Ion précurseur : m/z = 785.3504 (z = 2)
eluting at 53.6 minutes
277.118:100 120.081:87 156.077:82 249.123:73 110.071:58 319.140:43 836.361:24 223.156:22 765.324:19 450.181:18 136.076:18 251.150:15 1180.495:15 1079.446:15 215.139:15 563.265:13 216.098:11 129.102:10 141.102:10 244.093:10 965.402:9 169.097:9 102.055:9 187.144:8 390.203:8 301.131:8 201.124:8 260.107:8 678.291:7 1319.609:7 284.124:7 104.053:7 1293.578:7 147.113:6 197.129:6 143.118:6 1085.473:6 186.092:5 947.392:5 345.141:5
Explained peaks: y1 (156.077), y2 (319.140), y3 (450.181), y4 (563.265), y5 (678.291), y6 (765.324), y7 (836.361), y8 (965.402), y9 (1079.446), y10 (1180.495), y11 (1293.578), b2 (277.118), b3 (390.203), y2-H2O (301.131), y8-H2O (947.392), a2 (249.123), int(LT-CO) (187.144), int(LT-H2O) (197.129), int(LT) (215.139), int(TN) (216.098), int(NE) (244.093), int(TNE) (345.141), imm. E (102.055), imm. M (104.053), imm. H (110.071), imm. F (120.081), imm. Y (136.076)
Putative peptide: FELTNEASDLMYH
Match confidence: 0.99
Calculated monoisotopic mass: 1568.6817 Da
Cleavages seen: 11 of 12
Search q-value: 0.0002
Neutral mass: 1568.686 Da
Termini: one end was not made by the enzyme

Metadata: Digestion: trypsin. The experiment used HCD for fragmentation.